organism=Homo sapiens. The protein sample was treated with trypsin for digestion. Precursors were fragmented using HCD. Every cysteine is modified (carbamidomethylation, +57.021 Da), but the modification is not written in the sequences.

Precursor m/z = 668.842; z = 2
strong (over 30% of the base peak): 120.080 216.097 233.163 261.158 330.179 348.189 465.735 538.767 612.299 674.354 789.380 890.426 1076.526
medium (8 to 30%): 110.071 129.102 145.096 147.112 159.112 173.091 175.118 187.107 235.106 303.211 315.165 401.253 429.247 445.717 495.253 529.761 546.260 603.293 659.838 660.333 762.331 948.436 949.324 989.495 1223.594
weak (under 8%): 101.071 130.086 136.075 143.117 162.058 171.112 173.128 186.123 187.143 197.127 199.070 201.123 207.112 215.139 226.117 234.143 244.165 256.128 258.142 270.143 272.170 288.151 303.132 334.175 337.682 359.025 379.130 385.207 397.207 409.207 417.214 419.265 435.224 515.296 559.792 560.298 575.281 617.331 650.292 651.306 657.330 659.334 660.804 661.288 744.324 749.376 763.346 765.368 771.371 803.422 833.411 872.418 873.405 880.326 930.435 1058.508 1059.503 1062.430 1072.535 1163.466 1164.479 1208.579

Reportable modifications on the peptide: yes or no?
Yes, it carries deamidation on N6.

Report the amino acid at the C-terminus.
Lysine, symbol K.

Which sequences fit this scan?
IFSVTN(+0.98)GGQERK [0.99]

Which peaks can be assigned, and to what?
ion	m/z
Imm-Q	101.071
Imm-F	120.080
y1-H2O	129.102
y1-NH3	130.086
y1	147.112
internal SV-CO	159.112
internal VT-CO	173.128
internal SV	187.107
internal VT	201.123
internal FS-CO	207.112
a2	233.163
internal FS	235.106
b2	261.158
internal SVT-H2O	270.143
internal SVT	288.151
y2	303.211
b3-H2O	330.179
internal FSV	334.175
y6++	337.682
b3	348.189
b4-H2O	429.247
internal FSVT	435.224
y8++	445.717
y9++	495.253
y10-H2O++	529.761
y10++	538.767
y11-H2O++	603.293
y11++	612.299
y5	617.331
y6-NH3	657.330
precursor-H2O++	659.838
precursor-NH3++	660.333
y6	674.354
y7-H2O	771.371
y7	789.380
y8-H2O	872.418
y8-NH3	873.405
y8	890.426
y9	989.495
y10-H2O	1058.508
y10-NH3	1059.503
y10	1076.526
y11	1223.594